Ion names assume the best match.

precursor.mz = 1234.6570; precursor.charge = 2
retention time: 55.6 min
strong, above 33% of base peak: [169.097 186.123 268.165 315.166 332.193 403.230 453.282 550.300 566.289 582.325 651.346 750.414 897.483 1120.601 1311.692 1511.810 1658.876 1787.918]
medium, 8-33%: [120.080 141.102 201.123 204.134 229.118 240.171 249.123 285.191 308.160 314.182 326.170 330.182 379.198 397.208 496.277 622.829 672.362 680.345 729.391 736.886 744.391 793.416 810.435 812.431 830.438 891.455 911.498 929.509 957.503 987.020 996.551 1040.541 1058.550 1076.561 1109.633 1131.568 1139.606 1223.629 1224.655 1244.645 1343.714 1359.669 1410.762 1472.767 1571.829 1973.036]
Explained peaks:
mz,ion
204.134,y2
332.193,y3
403.230,y4
550.300,y5
651.346,y6
750.414,y7
897.483,y8
996.551,y9
1109.633,y10
1224.655,y11
1311.692,y12
1410.762,y13
1511.810,y14
1658.876,y15
1787.918,y16
1973.036,y17
987.020,y17(2+)
1120.601,y20(2+)
229.118,b2
326.170,b3
397.208,b4
496.277,b5
810.435,b7
957.503,b8
1058.550,b9
1244.645,b11
622.829,b11(2+)
1359.669,b12
680.345,b12(2+)
1472.767,b13
736.886,b13(2+)
1571.829,b14
186.123,y2-H2O
314.182,y3-H2O
315.166,y3-NH3
308.160,b3-H2O
379.198,b4-H2O
1040.541,b9-H2O
1139.606,b10-H2O
201.123,a2
929.509,a8
141.102,internal PA-CO
169.097,internal PA
249.123,internal FT
268.165,internal VPA
285.191,internal VK[+57.0215]
453.282,internal PAVK[+57.0215]
582.325,internal PAVK[+57.0215]E
729.391,internal PAVK[+57.0215]EF
120.080,imm. F
Candidate: EVPAVK[+57.0215]EFTVSDLVFVTFAQGK
Estimated confidence: probable, 90%
Modifications: carbamidomethylation on K6; Error: -0.2 ppm; Bonds covered: 19 of 21; Measured neutral mass: 2467.299 Da

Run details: Sample from Prevotella intermedia ATCC 25611 = DSM 20706. Peptides were generated by digestion with trypsin. Spectra were acquired on Orbitrap Fusion Lumos.